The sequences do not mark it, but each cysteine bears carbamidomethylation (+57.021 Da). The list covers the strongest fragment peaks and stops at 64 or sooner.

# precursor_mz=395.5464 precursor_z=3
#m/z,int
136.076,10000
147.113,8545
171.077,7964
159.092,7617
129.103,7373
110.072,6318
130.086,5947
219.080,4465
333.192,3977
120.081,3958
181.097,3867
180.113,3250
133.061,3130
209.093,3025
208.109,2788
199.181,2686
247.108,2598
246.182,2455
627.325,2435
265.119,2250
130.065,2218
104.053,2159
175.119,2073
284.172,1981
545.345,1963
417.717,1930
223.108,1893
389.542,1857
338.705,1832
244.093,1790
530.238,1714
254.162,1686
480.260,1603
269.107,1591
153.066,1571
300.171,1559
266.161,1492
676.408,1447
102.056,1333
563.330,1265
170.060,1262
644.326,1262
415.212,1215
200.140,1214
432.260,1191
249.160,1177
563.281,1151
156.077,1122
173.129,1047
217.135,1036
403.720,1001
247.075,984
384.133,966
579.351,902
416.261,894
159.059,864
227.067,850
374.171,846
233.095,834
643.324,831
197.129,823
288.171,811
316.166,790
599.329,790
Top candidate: QPPRPFEWK
Assignment confidence: 90%
Modifications: none | Elemental formula: C57H81N15O13 | Theoretical neutral mass: 1183.6138 Da | Explained intensity: 36% | Bonds covered: 3 of 8 | Neutral mass: 1183.617 Da
Interpreted peaks:
- y1, 147.113
- y2, 333.192
- y7(2+), 480.260
- y1-H2O, 129.103
- y1-NH3, 130.086
- y2-NH3, 316.166
- y3-NH3(2+), 223.108
- b2-H2O, 208.109
- b2-NH3, 209.093
- b7-H2O(2+), 417.717
- p-H2O(3+), 389.542
- PFE internal, 374.171
- PRPFE internal, 627.325
- E immonium, 102.056
- F immonium, 120.081
- W immonium, 159.092

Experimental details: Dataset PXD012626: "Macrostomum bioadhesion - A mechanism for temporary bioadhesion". Species of origin: Macrostomum lignano. Peptides were produced with trypsin as the protease. Fragmentation: HCD; instrument: Q Exactive.